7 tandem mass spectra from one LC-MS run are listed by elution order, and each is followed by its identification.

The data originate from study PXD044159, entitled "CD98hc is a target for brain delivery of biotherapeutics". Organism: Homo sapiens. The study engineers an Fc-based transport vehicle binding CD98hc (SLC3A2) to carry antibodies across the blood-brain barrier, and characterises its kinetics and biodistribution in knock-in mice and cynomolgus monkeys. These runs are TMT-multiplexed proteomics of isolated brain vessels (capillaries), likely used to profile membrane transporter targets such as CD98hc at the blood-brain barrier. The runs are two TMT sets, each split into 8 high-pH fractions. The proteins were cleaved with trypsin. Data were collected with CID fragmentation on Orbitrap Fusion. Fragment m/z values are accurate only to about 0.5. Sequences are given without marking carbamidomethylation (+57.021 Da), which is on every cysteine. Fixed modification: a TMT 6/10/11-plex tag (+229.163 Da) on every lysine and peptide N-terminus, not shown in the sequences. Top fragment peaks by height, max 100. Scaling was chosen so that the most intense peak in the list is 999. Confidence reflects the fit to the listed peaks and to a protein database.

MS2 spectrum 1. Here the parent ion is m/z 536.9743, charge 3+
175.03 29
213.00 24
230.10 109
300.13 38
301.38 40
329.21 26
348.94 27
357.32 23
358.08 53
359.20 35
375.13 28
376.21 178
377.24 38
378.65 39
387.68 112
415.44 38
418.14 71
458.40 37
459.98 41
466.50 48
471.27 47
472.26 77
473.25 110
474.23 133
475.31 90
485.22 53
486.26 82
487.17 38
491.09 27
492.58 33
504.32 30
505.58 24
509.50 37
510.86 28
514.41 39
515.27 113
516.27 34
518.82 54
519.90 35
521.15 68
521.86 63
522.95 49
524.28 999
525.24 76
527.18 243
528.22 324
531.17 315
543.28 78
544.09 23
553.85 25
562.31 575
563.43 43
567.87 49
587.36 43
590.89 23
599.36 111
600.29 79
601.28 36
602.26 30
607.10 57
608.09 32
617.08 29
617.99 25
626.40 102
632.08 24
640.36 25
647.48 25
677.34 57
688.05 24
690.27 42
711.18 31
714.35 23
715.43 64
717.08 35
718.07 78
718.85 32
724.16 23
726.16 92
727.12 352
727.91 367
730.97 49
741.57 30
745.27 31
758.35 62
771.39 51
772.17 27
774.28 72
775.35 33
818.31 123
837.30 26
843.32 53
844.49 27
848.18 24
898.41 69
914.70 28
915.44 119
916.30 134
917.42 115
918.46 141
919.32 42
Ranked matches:
#1 FRQSSPDSVK [near certain]
Peak assignments: 376.21 y1, 387.68 y5++, 515.27 b2-H2O or b7-H2O++, 524.28 b7++, 531.17 precursor-H2O+++, 562.31 y3, 563.43 y3 M+1, 677.34 y4, 915.44 b6-NH3

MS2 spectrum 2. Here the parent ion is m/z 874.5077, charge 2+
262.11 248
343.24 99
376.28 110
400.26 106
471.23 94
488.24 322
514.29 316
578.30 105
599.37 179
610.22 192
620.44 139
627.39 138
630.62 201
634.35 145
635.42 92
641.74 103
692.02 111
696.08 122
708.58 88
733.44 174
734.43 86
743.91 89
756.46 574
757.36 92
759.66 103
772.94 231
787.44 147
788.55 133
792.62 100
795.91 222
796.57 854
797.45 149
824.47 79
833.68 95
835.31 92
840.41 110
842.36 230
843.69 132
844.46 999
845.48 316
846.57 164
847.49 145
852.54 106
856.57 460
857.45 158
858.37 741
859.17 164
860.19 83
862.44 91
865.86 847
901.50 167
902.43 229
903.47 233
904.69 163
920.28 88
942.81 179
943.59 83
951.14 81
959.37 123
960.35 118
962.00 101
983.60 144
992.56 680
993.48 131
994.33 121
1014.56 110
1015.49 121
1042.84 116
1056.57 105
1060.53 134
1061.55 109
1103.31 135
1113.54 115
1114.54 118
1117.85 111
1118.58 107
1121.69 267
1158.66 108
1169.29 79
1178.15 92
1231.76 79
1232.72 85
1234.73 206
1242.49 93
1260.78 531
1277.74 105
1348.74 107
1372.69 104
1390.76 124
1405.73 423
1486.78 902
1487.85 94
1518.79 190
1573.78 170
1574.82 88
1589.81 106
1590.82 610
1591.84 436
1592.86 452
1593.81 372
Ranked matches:
#1 LGNIEFKPESR [near certain]
Peak assignments: 262.11 y2, 343.24 b1, 400.26 b2, 471.23 y4-NH3, 488.24 y4, 514.29 b3, 599.37 a4, 627.39 b4, 756.46 b5, 757.36 b5 M+1, 845.48 y5, 846.57 y5 M+1, 865.86 precursor-H2O++, 903.47 b6, 992.56 y6, 993.48 y6 M+1, 1121.69 y7, 1234.73 y8, 1260.78 b7, 1348.74 y9, 1405.73 y10, 1486.78 b9, 1487.85 b9 M+1, 1573.78 b10, 1574.82 b10 M+1

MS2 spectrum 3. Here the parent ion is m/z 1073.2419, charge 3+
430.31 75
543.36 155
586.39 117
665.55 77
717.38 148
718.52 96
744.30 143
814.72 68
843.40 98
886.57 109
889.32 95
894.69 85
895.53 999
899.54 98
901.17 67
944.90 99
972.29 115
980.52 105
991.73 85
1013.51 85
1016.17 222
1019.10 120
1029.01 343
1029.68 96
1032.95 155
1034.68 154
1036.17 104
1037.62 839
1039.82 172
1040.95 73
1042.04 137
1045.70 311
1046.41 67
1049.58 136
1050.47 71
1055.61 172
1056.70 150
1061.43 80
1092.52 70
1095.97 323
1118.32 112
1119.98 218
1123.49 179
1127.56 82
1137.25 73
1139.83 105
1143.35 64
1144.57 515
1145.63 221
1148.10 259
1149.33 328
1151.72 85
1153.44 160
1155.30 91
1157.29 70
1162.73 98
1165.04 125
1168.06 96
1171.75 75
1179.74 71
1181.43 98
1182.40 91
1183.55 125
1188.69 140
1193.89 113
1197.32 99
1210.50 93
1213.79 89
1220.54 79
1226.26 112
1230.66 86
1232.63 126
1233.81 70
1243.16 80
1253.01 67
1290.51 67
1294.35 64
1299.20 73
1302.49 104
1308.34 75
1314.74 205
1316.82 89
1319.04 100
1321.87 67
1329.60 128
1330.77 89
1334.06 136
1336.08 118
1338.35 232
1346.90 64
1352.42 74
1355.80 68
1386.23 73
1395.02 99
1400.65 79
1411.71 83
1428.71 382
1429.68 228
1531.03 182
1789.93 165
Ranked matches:
#1 SLLSNVEGDNAVPMQHNNRPTQPLK [near certain]
Peak assignments: 430.31 b2, 543.36 b3, 586.39 y3, 744.30 b5, 843.40 b6, 895.53 y13++, 944.90 y14++, 980.52 y15++, 1029.68 b8, 1037.62 y16++, 1123.49 y18++, 1127.56 b9-NH3, 1144.57 b9, 1145.63 b9 M+1, 1153.44 b19++, 1230.66 a10, 1316.82 b22++, 1329.60 b11, 1330.77 b11 M+1, 1338.35 y22++, 1395.02 y23++, 1428.71 b12, 1429.68 b12 M+1, 1789.93 y13

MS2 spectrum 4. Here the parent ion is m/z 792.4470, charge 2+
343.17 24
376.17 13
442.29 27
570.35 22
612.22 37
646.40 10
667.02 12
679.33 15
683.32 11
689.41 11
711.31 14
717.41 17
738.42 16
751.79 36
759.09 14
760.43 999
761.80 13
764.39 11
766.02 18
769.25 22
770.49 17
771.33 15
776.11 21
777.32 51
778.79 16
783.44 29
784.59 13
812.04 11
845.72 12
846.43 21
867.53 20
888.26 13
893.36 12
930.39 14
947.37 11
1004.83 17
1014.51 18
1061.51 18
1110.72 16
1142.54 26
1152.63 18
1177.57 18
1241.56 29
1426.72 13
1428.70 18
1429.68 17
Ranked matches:
#1 LVQFETNM[Oxidation]K [very likely]
Peak assignments: 343.17 b1, 442.29 b2, 570.35 b3, 612.22 y8-H2O++, 783.44 precursor-H2O++, 846.43 b5, 1142.54 y7, 1241.56 y8

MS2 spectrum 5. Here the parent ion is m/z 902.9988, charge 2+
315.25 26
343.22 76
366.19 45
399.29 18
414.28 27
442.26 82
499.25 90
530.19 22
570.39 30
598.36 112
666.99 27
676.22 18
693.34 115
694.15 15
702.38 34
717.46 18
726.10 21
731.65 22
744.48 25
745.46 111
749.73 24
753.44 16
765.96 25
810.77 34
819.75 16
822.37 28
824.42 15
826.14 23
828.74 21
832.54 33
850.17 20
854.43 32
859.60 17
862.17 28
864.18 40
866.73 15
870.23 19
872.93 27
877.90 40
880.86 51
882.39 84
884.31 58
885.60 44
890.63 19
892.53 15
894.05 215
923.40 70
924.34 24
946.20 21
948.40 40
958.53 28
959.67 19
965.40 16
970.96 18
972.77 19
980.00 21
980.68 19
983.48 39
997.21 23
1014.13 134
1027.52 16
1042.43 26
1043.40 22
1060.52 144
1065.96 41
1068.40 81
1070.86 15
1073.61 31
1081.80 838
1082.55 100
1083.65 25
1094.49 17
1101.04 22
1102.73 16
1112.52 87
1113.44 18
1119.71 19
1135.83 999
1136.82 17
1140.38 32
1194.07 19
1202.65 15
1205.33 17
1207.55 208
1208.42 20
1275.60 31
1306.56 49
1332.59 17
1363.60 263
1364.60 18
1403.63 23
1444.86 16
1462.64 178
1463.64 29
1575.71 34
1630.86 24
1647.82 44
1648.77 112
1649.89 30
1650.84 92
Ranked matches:
#1 LVGVFHTEYGALNR [near certain]
Peak assignments: 315.25 a1, 343.22 b1, 414.28 a2, 442.26 b2, 499.25 b3, 530.19 y5, 570.39 a4, 598.36 b4, 693.34 y6, 694.15 y6 M+1, 745.46 b5, 822.37 y7, 854.43 a6, 882.39 b6, 894.05 precursor-H2O++, 923.40 y8, 924.34 y8 M+1, 983.48 b7, 1042.43 y9-H2O, 1060.52 y9, 1112.52 b8, 1113.44 b8 M+1, 1207.55 y10, 1208.42 y10 M+1, 1275.60 b9, 1306.56 y11, 1363.60 y12, 1364.60 y12 M+1, 1403.63 b11, 1462.64 y13, 1463.64 y13 M+1, 1630.86 b13

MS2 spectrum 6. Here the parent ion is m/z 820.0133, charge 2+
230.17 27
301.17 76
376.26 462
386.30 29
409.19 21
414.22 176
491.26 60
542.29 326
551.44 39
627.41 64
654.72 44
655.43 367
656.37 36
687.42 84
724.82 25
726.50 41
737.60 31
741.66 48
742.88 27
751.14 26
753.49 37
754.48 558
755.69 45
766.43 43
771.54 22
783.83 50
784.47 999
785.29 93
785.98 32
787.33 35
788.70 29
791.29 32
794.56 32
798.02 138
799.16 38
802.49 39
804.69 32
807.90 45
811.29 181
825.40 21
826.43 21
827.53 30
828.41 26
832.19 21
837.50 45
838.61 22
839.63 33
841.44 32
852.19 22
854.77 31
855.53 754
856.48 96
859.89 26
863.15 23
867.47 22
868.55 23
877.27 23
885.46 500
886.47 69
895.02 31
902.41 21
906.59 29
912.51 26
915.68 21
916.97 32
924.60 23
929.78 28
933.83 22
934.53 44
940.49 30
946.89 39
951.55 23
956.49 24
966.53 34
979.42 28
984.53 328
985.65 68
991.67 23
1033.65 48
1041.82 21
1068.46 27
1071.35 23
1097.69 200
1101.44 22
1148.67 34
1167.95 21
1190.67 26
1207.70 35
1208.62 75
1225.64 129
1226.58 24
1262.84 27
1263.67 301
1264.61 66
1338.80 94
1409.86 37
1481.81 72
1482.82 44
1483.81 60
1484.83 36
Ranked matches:
#1 AIQIVTPPVDK [near certain]
Peak assignments: 301.17 b1, 376.26 y1, 386.30 a2, 414.22 b2, 491.26 y2, 542.29 b3, 627.41 a4, 655.43 b4, 656.37 b4 M+1, 687.42 y4, 726.50 a5, 754.48 b5, 766.43 y5-H2O, 784.47 y5, 785.29 y5 M+1, 811.29 precursor-H2O++, 827.53 a6, 837.50 b6-H2O, 855.53 b6, 856.48 b6 M+1, 867.47 y6-H2O, 868.55 y6-NH3, 885.46 y6, 886.47 y6 M+1, 924.60 a7, 934.53 b7-H2O, 966.53 y7-H2O, 984.53 y7, 985.65 y7 M+1, 1097.69 y8, 1148.67 b9, 1207.70 y9-H2O, 1225.64 y9, 1226.58 y9 M+1, 1263.67 b10, 1264.61 b10 M+1, 1338.80 y10

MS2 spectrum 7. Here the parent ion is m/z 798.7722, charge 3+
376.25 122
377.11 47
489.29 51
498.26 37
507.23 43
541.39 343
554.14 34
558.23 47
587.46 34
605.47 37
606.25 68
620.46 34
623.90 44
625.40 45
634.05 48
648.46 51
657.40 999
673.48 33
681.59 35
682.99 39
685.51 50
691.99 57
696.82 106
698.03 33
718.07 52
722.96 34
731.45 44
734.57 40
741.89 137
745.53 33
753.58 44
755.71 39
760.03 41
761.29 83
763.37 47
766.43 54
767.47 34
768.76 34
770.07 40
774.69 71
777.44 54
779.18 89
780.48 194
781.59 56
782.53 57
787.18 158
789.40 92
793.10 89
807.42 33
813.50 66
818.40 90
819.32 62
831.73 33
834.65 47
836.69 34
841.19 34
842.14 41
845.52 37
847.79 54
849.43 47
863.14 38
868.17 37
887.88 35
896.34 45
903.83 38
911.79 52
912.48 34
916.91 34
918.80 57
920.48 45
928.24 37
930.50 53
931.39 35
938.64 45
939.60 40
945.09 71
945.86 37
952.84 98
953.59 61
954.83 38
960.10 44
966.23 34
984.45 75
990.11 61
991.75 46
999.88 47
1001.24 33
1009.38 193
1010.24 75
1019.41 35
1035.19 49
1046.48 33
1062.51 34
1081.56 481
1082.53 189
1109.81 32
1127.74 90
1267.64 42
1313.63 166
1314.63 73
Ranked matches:
#1 GEQLGVVTNWPPSLEAALQR [near certain]
Peak assignments: 541.39 y10++, 558.23 y5, 657.40 b4 or b10++, 696.82 b11-H2O++, 741.89 y13++, 789.40 b13-H2O++ or b13-NH3++, 793.10 precursor-H2O+++, 813.50 b6, 912.48 b7, 984.45 y9, 1081.56 y10, 1082.53 y10 M+1, 1127.74 b9, 1267.64 y11, 1313.63 b10, 1314.63 b10 M+1